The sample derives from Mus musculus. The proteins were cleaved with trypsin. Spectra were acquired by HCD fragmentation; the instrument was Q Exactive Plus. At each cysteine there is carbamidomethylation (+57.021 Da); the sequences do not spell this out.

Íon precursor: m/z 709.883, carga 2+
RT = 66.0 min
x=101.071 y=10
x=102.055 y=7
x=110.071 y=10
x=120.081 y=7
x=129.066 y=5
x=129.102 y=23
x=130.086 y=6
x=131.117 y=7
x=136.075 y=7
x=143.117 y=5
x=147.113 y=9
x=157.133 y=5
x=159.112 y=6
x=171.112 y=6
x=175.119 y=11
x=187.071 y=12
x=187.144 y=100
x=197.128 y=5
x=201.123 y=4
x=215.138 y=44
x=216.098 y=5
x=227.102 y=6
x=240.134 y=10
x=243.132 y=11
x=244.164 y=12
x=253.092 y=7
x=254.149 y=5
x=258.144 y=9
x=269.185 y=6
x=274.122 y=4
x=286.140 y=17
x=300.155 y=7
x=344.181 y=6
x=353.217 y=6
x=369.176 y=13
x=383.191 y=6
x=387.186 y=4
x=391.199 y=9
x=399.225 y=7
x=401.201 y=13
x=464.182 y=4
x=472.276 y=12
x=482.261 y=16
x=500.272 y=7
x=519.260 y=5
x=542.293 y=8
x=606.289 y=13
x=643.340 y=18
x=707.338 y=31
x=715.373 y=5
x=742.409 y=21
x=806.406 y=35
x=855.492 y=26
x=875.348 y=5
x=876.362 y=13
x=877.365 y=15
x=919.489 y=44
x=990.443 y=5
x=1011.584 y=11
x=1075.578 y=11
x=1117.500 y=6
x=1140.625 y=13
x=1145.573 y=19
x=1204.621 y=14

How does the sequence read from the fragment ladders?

Neutral precursor mass: 1417.751 Da, from m/z 709.883 at charge 2+.

y-ion series, C-terminus onward, starting at 19.018 (water plus a proton):
y1 147.113: +128.095 = K
y2 244.164: +97.051 = P
y3 391.199: +147.035 = M(+15.99)
y4 519.260: +128.061 = Q
y5 606.289: +87.029 = S
y6 707.338: +101.049 = T
y7 806.406: +99.068 = V
y8 919.489: +113.083 = L/I
y 1075.578: +156.089 = a gap (could be R, or G + V, in either order)
y 1204.621: +129.043 = E
MH+ - last y ion: 214.14 = a gap (could be L/I + T, in either order)

b ions read from the N-terminal end; the starting point is a proton (1.007):
b2 215.138: +214.131 = a gap (could be L/I + T, in either order)
b3 344.181: +129.043 = E
b4 401.201: +57.020 = G
b5 500.272: +99.071 = V

These singly charged ions give only part of the sequence: [gap 214.131]EGVLVTSQM(+15.99)PK. Leu and Ile weigh the same, so both are written L.

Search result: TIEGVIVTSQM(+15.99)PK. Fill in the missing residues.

214.131 Da is TI, whose residues add up to 214.132.
Calculated mass 1417.749 Da; observed 1417.751 Da.

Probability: 99%
Peak labels: 101.071 imm(Q) | 102.055 imm(E) | 129.102 y(1)-H2O | 130.086 y(1)-NH3 | 147.113 y(1) | 187.071 internal EG | 187.144 a(2) | 197.128 b(2)-H2O | 201.123 internal VT | 215.138 b(2) | 216.098 internal SQ | 243.132 internal IE | 244.164 y(2) | 286.140 internal EGV | 300.155 internal IEG | 344.181 b(3) | 383.191 b(4)-H2O | 391.199 y(3) | 399.225 internal IEGV | 401.201 b(4) | 464.182 internal TSQM(+15.99) | 472.276 a(5) | 482.261 b(5)-H2O | 500.272 b(5) | 519.260 y(4) | 542.293 y(5)-CH4SO | 606.289 y(5) | 643.340 y(6)-CH4SO | 707.338 y(6) | 742.409 y(7)-CH4SO | 806.406 y(7) | 855.492 y(8)-CH4SO | 919.489 y(8) | 1011.584 y(10)-CH4SO | 1075.578 y(10) | 1140.625 y(11)-CH4SO | 1204.621 y(11)